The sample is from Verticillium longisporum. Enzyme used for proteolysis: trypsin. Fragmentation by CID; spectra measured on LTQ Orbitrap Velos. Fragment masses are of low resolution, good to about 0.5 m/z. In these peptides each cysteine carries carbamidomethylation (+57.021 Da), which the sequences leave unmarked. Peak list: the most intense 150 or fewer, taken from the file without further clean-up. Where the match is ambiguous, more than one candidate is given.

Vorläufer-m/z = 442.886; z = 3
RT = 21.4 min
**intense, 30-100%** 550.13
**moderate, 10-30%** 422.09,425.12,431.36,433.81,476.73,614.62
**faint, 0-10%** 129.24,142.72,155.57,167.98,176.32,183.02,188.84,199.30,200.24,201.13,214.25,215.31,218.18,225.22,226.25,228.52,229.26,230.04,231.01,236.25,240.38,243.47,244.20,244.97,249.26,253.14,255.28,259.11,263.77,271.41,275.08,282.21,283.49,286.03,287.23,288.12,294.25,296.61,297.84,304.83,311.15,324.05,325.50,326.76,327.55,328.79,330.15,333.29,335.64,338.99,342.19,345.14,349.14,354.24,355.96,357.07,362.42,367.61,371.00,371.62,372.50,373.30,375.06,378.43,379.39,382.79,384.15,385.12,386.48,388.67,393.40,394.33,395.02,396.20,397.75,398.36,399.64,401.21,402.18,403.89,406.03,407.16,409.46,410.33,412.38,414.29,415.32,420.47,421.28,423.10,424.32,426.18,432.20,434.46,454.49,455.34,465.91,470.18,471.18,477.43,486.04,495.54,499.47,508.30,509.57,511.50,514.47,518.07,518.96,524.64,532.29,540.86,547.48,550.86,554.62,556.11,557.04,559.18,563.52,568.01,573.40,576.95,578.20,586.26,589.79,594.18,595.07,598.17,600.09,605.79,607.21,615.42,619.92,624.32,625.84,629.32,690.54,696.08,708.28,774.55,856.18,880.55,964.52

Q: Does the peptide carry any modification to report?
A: Modified: yes (oxidation on M3 and oxidation on M6).

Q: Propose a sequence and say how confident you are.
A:
1. VEM[Oxidation]AFM[Oxidation]DVKPK, 0.98

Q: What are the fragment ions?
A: 201.13 a2 | 229.26 b2 | 244.20 y2 | 476.73 y8(2+) | 550.13 y9(2+) | 586.26 y5 | 614.62 y10(2+) | 856.18 b7

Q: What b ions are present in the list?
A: b2 and b7.

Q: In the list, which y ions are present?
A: y2, y5, y8, y9 and y10.